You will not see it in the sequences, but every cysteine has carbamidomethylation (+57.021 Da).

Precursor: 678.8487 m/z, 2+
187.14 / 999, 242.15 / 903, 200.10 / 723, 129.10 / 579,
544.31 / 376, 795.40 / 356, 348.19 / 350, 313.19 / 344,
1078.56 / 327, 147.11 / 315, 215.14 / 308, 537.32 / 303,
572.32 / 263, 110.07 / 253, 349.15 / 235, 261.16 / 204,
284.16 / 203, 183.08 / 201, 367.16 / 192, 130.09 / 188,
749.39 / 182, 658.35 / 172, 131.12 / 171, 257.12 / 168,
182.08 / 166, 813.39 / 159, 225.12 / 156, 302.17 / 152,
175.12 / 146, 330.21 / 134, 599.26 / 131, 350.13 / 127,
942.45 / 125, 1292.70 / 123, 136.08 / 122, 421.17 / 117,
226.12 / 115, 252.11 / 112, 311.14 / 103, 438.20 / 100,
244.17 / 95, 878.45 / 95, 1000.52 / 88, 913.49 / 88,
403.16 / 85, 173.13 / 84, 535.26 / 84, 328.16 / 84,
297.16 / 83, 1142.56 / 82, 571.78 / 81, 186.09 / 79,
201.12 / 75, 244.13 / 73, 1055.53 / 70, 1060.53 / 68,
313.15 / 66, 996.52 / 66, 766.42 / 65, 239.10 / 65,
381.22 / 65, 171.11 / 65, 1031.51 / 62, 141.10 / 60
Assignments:
187.14 → a2
129.10 → y1-H2O
544.31 → y5
795.40 → y7
348.19 → y3
1078.56 → y10-CH4SO
147.11 → y1
215.14 → b2
110.07 → Imm-H
261.16 → y2
284.16 → b3-H2O
130.09 → y1-NH3
658.35 → y6
813.39 → b7
302.17 → b3
942.45 → y8
878.45 → y8-CH4SO
1142.56 → y10
571.78 → y10²⁺
244.13 → y2-NH3
1055.53 → y9
Peptide matches:
  TLSLM[Oxidation]HNPVSNK [99%]
Modifications: oxidation on M5; Calculated monoisotopic mass: 1355.6867 Da; Mass error: -2.9 ppm; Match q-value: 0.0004; Source protein: Probable U2 small nuclear ribonucleoprotein A' (LOC126911930, A0A2H1VAT2); Position in protein: 117-128; Neutral mass: 1355.683 Da; Order not shown by the fragments: T1-L2, P8-V9

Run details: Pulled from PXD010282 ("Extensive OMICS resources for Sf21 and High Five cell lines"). Species in the dataset: Spodoptera frugiperda and Trichoplusia ni. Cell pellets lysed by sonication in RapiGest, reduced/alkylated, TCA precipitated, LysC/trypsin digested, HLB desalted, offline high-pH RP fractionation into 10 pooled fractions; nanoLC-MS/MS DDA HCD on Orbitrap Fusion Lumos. Recorded for this sample: strain: Sf21; material: cells; extract: tryptic peptides, high pH reversed-phase prefractionated; method: MaxQuant Andromeda peak list, HCD FTMS. Proteolysis was carried out with trypsin. Fragment peaks have been charge-reduced to 1+ wherever their charge could be determined.